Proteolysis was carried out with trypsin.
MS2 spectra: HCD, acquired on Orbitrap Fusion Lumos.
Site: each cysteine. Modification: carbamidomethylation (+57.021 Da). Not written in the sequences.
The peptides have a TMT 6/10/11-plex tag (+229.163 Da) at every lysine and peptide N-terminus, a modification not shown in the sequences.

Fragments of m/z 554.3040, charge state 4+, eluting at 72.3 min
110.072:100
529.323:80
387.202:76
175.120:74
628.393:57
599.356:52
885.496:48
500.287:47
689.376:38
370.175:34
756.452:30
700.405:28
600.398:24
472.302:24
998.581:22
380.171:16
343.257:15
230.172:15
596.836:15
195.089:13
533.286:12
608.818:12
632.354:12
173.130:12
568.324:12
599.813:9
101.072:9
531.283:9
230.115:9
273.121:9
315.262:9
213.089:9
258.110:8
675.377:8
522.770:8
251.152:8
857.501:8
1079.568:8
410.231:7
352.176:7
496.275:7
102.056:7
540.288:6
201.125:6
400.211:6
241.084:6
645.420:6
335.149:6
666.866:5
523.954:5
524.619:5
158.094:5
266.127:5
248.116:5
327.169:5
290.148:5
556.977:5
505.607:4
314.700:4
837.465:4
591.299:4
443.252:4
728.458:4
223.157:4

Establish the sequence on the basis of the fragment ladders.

The precursor ion (m/z 554.3040, charge 4+) has a neutral mass of 2213.187 Da.

y fragments, read from the C-terminus, starting with one water and one proton (19.018):
y1 175.120: +156.102 = R
y2 290.148: +115.028 = D
y3 387.202: +97.054 = P
y4 500.287: +113.085 = L/I
y5 599.356: +99.069 = V
y6 700.405: +101.049 = T
y7 837.465: +137.060 = H
y? 1079.568: +242.103 = a gap that fits N + Q (order open)
End of the y ladder to MH+: 1134.63 = an unread stretch

b series, reading in from the N-terminus, initial value a proton (1.007):
b1 343.257: +342.250 = L/I with the terminal +229.16
b2 472.302: +129.045 = E
b3 529.323: +57.021 = G
b4 628.393: +99.070 = V
b5 756.452: +128.059 = Q
b6 885.496: +129.044 = E
b7 998.581: +113.085 = L/I

Given the precursor mass, the b ion at 998.581 and the y ion at 1079.568 break bonds that are 137.05 apart: H

Partial sequence: LEGVQELH<242.103>HTVLPDR. L is written for L/I.

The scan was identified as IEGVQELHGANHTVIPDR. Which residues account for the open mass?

The gap of 242.103 is GAN, calculated 242.102.
The whole peptide comes to 2213.176 Da, against 2213.187 measured.

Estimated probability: 99%
Matched peaks: imm H at 110.072; b3 at 529.323; y3 at 387.202; y1 at 175.120; b4 at 628.393; y5 at 599.356; b6 at 885.496; y4 at 500.287; b11²⁺ at 689.376; y3-NH3 at 370.175; b5 at 756.452; y6 at 700.405; a4 at 600.398; b2 at 472.302; b7 at 998.581; internal HGAN at 380.171; b1 at 343.257; whole tag at 230.172; b9²⁺ at 596.836; internal HG at 195.089; y11²⁺ at 608.818; b10²⁺ at 632.354; internal TV-CO at 173.130; b8²⁺ at 568.324; y11-H2O²⁺ at 599.813; imm Q at 101.072; y10-H2O²⁺ at 531.283; internal QE-CO at 230.115; y2-NH3 at 273.121; a1 at 315.262; internal PD at 213.089; internal QE at 258.110; internal LH at 251.152; a6 at 857.501; y10 at 1079.568; y7-H2O²⁺ at 410.231; imm E at 102.056; y10²⁺ at 540.288; internal TV at 201.125; y1-NH3 at 158.094; internal HGA at 266.127; y2 at 290.148; b12³⁺ at 505.607; y7 at 837.465; a5 at 728.458; internal LH-CO at 223.157